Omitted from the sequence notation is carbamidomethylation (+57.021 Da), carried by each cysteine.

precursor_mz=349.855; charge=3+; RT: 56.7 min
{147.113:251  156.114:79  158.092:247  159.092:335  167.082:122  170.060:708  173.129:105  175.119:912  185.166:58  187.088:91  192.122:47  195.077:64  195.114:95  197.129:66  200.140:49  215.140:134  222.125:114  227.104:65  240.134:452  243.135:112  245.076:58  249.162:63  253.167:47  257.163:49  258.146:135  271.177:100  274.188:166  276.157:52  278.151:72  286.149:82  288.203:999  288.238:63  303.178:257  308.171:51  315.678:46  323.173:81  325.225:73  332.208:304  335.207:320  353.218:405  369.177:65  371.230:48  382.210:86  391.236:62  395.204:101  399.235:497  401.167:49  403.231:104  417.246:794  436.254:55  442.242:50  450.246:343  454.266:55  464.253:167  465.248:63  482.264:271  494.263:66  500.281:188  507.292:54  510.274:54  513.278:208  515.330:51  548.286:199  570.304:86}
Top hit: KELEMEIR - good
Modified residues: none
Formula: C44H78N12O15S
Calculated mass: 1046.5430 Da
Explained intensity: 47%
Cleavages seen: 6 of 7
Interpreted peaks:
{147.113:251(unassigned)  156.114:79(unassigned)  158.092:247(y1-NH3)  159.092:335(unassigned)  167.082:122(unassigned)  170.060:708(unassigned)  173.129:105(unassigned)  175.119:912(y1)  185.166:58(unassigned)  187.088:91(unassigned)  192.122:47(unassigned)  195.077:64(unassigned)  195.114:95(unassigned)  197.129:66(unassigned)  200.140:49(unassigned)  215.140:134(EL-CO internal)  222.125:114(unassigned)  227.104:65(unassigned)  240.134:452(b2-H2O)  243.135:112(EL internal)  245.076:58(unassigned)  249.162:63(unassigned)  253.167:47(unassigned)  257.163:49(unassigned)  258.146:135(b2)  271.177:100(y2-NH3)  274.188:166(unassigned)  276.157:52(unassigned)  278.151:72(unassigned)  286.149:82(unassigned)  288.203:999(y2)  288.238:63(unassigned)  303.178:257(unassigned)  308.171:51(unassigned)  315.678:46(unassigned)  323.173:81(unassigned)  325.225:73(unassigned)  332.208:304(unassigned)  335.207:320(unassigned)  353.218:405(b3-H2O)  369.177:65(unassigned)  371.230:48(b3)  382.210:86(unassigned)  391.236:62(unassigned)  395.204:101(unassigned)  399.235:497(y3-H2O)  401.167:49(unassigned)  403.231:104(unassigned)  417.246:794(y3)  436.254:55(unassigned)  442.242:50(unassigned)  450.246:343(unassigned)  454.266:55(unassigned)  464.253:167(unassigned)  465.248:63(unassigned)  482.264:271(b4-H2O)  494.263:66(unassigned)  500.281:188(unassigned)  507.292:54(unassigned)  510.274:54(unassigned)  513.278:208(unassigned)  515.330:51(unassigned)  548.286:199(y4)  570.304:86(unassigned)}

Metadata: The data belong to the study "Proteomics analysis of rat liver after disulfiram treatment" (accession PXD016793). Sample source (organism): Rattus norvegicus. Sample conditions: strain: Sprague-Dawley; material: liver; treatment: disulfiram; dose: 100 mg/kg body weight; medium: standard diet; time: 12 weeks. Proteins were cut into peptides with trypsin. The mass spectrometer used was Q Exactive, with HCD as the fragmentation method.